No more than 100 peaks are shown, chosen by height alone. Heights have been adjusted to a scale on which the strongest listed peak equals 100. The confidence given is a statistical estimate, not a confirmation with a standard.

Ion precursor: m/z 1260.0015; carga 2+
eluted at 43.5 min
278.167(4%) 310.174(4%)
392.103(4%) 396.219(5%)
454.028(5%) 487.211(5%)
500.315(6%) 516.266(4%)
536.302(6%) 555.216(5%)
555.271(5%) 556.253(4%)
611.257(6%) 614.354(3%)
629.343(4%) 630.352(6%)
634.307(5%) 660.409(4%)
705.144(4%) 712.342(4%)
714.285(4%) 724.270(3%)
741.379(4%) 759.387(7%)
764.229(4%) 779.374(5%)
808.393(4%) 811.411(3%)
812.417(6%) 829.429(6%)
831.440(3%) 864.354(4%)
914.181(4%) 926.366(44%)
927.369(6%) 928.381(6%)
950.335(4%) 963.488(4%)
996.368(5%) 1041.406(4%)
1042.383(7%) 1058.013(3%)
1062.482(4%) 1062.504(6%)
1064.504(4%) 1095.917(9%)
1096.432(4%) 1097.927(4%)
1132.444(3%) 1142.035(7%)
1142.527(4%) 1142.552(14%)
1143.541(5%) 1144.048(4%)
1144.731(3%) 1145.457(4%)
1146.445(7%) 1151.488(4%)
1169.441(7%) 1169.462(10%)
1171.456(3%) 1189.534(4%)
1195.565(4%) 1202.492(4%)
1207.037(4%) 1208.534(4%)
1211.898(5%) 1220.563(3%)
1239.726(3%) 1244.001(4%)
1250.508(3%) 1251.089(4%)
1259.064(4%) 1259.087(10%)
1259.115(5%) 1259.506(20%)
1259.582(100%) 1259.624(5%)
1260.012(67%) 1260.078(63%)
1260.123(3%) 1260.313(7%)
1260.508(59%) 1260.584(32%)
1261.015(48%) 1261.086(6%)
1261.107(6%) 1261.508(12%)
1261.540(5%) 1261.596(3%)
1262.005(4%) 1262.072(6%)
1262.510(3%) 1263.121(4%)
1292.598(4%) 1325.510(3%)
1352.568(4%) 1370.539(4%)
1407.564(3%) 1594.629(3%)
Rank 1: YHFEC[Carbamidomethyl]SSEEQC[Carbamidomethyl]QEWMEALR
Est. probability: 0.60
Alternative assignments: EVVSLTEAC[Carbamidomethyl]C[Carbamidomethyl]AEGADPDC[Carbamidomethyl]YDTR with an M+1 precursor - 0.20; anything else - 0.20
Another sequence also explains some of the peaks.
Observed mass: 2517.988 Da
Assigned peaks (first sequence):
1062.504	y8
1169.441	b9
1169.462	y18-H2O(2+)
1260.012	precursor(2+)

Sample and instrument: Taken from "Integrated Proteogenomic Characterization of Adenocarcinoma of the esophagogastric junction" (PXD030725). Species of origin: Homo sapiens. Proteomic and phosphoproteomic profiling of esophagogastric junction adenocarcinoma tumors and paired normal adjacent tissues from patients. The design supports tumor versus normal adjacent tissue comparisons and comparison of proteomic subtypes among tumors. Conditions of this sample: material: esophagogastric junction tissue. The digest was prepared with trypsin. Instrument | autoflex.